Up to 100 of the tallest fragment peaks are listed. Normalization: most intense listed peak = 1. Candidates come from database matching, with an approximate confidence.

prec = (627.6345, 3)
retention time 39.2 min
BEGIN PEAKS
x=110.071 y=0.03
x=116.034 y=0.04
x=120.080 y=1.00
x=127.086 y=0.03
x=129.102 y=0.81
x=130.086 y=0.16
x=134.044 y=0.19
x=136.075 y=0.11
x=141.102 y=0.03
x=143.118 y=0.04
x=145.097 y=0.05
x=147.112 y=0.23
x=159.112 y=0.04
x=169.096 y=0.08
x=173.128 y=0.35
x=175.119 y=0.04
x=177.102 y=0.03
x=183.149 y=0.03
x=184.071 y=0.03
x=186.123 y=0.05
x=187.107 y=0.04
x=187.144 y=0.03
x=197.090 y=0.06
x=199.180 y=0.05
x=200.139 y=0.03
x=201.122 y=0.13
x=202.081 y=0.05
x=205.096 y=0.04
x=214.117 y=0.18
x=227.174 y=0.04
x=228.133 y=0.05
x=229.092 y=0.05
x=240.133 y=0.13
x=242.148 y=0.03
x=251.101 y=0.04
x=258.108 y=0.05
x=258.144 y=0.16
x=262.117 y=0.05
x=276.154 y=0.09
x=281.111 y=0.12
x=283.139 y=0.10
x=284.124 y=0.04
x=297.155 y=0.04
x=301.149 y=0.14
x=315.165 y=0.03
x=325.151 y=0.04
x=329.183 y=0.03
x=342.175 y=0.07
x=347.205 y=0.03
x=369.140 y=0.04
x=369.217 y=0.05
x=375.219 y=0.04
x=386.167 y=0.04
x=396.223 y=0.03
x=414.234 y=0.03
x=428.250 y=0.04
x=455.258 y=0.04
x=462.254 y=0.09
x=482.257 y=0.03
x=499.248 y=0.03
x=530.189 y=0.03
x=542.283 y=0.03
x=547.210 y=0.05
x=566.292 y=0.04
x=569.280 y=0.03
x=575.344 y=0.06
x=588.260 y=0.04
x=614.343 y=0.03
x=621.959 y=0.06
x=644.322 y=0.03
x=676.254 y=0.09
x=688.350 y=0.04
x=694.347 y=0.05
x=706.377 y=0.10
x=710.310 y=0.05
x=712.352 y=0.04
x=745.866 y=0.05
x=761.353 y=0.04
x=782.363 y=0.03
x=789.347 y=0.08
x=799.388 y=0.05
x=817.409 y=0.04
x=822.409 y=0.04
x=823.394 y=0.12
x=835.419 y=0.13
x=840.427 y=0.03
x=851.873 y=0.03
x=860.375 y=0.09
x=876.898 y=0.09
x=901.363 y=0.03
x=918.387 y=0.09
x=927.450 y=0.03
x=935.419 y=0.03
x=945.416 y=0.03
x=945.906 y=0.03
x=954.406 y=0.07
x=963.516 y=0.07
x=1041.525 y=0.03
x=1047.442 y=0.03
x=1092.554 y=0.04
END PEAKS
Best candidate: KGDMDELEKEMLSVEK 0.99
Mods: none; Theoretical neutral mass: 1879.8907 Da; Error: -4.8 ppm; Cleavages seen: 14 of 15; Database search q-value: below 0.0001; Protein: Structural maintenance of chromosomes protein 1A (SMC1A, Q14683); Organism: Homo sapiens
Fragment assignments: y1-H2O (129.102), y1-NH3 (130.086), y1 (147.112), b2-NH3 (169.096), b2 (186.123), y2-H2O (258.144), y2 (276.154), b3-H2O (283.139), b3-NH3 (284.124), b3 (301.149), y3 (375.219), b7-H2O++ (386.167), y4 (462.254), y8++ (482.257), b5-NH3 (530.189), b5 (547.210), y5 (575.344), b10++ (588.260), parent-NH3+++ (621.959), b6 (676.254), y6 (706.377), y13-NH3++ (782.363), b7 (789.347), y7-H2O (817.409), y7 (835.419), y15++ (876.898), b8-NH3 (901.363), b8 (918.387), y8 (963.516), y9 (1092.554)

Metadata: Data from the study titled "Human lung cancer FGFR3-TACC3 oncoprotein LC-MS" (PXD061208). Sample species: Homo sapiens. Experimental condition: strain: A549; material: cell lysate immunoprecipitate; extract: anti-FLAG immunoprecipitation. Proteolysis: trypsin. Mass spectrometer: Orbitrap Exploris 480. Fragmentation method: HCD.